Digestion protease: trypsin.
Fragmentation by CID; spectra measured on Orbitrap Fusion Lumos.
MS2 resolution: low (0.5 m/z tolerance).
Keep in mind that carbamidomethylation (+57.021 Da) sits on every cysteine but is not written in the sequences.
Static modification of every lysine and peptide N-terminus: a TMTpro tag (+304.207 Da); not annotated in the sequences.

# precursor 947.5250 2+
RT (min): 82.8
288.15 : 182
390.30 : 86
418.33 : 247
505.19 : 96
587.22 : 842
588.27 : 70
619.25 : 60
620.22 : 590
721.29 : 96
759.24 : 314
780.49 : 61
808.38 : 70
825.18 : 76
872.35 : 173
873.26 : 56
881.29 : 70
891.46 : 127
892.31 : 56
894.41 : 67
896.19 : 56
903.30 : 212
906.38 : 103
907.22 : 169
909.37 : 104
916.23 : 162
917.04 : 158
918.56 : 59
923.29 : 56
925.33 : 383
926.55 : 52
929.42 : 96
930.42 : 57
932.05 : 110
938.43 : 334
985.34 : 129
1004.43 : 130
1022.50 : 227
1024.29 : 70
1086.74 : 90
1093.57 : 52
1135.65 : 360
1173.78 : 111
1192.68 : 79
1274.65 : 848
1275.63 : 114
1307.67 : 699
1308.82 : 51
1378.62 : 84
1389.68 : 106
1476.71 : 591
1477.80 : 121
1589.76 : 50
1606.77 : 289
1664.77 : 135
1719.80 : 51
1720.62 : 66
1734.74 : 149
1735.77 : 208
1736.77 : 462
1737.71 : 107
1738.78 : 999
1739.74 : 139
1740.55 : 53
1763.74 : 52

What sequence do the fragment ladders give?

The precursor at m/z 947.5250 with charge 2+ has a neutral mass of 1893.035 Da.

y series | from C-terminus | start H2O + H+ (19.018):
y2 288.15: +269.13 = a gap that fits L/I + R (order open)
y(n) 587.22: +299.07 = a gap that fits L/I + W (order open)
y(n) 759.24: +172.02 = a gap that fits A + T, or D + G (order open)
y(n) 872.35: +113.11 = L/I
y(n) 1086.74: +214.39 = a gap that fits D + V, or L/I + T (order open)
y(n) 1173.78: +87.04 = S
y(n) 1274.65: +100.87 = T
y(n) 1389.68: +115.03 = D
y(n) 1476.71: +87.03 = S
Between the last y ion and the whole peptide (MH+): 417.33 = L/I with the terminal +304.21

b ladder as read from the N-terminus, with a proton (1.007) as the base:
b1 418.33: +417.32 = L/I with the terminal +304.21
b2 505.19: +86.86 = S
b3 620.22: +115.03 = D
b4 721.29: +101.07 = T
b5 808.38: +87.09 = S
b6 909.37: +100.99 = T
b7 1022.50: +113.13 = L/I
b8 1135.65: +113.15 = L/I
b9 1192.68: +57.03 = G
b10 1307.67: +114.99 = D
b11 1378.62: +70.95 = A
b12 1477.80: +99.18 = V
b13 1606.77: +128.97 = E
b14 1719.80: +113.03 = L/I
The last b ion falls 156.23 short of MH+ minus water, which corresponds to R

The peptide matched here is LSDTSTLIGDAVELR; its mass is calculated as 1893.038 Da. Note that the steps do not separate L from I.

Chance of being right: 99%
Explained peaks: {"y(2)": 288.15, "a(1)": 390.30, "b(1)": 418.33, "b(2)": 505.19, "y(5)": 587.22, "y(5) 13C": 588.27, "b(3)": 620.22, "b(4)": 721.29, "y(7)": 759.24, "a(5)": 780.49, "b(5)": 808.38, "y(8)": 872.35, "y(8) 13C": 873.26, "a(6)": 881.29, "b(6)-H2O": 891.46, "b(6)-H2O 13C": 892.31, "b(6)": 909.37, "prec-H2O 2+": 938.43, "b(7)-H2O": 1004.43, "b(7)": 1022.50, "y(10)": 1086.74, "b(8)": 1135.65, "y(11)": 1173.78, "b(9)": 1192.68, "y(12)": 1274.65, "y(12) 13C": 1275.63, "b(10)": 1307.67, "b(10) 13C": 1308.82, "b(11)": 1378.62, "y(13)": 1389.68, "y(14)": 1476.71, "b(12)": 1477.80, "b(13)-NH3": 1589.76, "b(13)": 1606.77, "b(14)": 1719.80, "b(14) 13C": 1720.62}